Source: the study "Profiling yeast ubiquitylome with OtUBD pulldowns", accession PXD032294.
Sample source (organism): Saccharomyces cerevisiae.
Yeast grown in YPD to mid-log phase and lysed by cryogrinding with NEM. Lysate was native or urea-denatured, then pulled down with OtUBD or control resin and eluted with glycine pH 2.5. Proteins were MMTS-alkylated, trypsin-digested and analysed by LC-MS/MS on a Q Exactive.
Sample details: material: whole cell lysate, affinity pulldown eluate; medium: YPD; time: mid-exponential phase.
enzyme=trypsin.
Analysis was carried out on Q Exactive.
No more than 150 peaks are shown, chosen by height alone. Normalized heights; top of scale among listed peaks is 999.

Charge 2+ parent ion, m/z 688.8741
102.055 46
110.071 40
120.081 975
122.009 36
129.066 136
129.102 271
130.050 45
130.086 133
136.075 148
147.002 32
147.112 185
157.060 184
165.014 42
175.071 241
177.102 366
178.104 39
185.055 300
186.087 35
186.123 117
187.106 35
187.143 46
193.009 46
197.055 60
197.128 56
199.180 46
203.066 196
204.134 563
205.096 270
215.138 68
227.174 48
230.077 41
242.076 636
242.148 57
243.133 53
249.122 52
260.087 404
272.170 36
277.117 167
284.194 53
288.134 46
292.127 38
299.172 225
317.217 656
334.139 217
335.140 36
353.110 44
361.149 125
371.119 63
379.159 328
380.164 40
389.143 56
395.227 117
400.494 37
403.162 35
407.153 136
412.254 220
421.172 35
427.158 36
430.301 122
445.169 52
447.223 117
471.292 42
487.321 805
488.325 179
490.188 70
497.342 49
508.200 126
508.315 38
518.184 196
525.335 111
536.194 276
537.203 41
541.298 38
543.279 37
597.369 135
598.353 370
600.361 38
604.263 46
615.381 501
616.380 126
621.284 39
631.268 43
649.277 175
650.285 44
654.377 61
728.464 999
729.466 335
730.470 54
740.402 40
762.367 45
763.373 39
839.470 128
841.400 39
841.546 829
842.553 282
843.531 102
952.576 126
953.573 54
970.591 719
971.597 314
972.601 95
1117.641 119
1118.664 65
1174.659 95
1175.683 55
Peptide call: YENEIKPKIDK
Match confidence: 90%
Other candidates: EYNEIKPKIDK [10%]
These differ by one swap of neighbours.
Mods: none | Chemical formula: C62H101N15O20 | Precursor mass error: -0.8 ppm | Intensity explained: 35% | Bond coverage: 5 of 10 | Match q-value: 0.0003
Peak annotations (top candidate): y1+ at 147.112, y5+ at 600.361, y6+ at 728.464, y7+ at 841.546, y8+ at 970.591, b3+ at 407.153, b4+ at 536.194, b5+ at 649.277, y1-H2O+ at 129.102, y1-NH3+ at 130.086, y8-H2O+ at 952.576, b3-H2O+ at 389.143, b4-H2O+ at 518.184, b5-H2O+ at 631.268, a3+ at 379.159, a4+ at 508.200, a5+ at 621.284, imm. E at 102.055, imm. Y at 136.075, a3+ 13C at 380.164, b5+ 13C at 650.285, y6+ 13C at 729.466, y6+ 13C2 at 730.470, y7+ 13C at 842.553, y8-H2O+ 13C at 953.573, y8+ 13C at 971.597, y8+ 13C2 at 972.601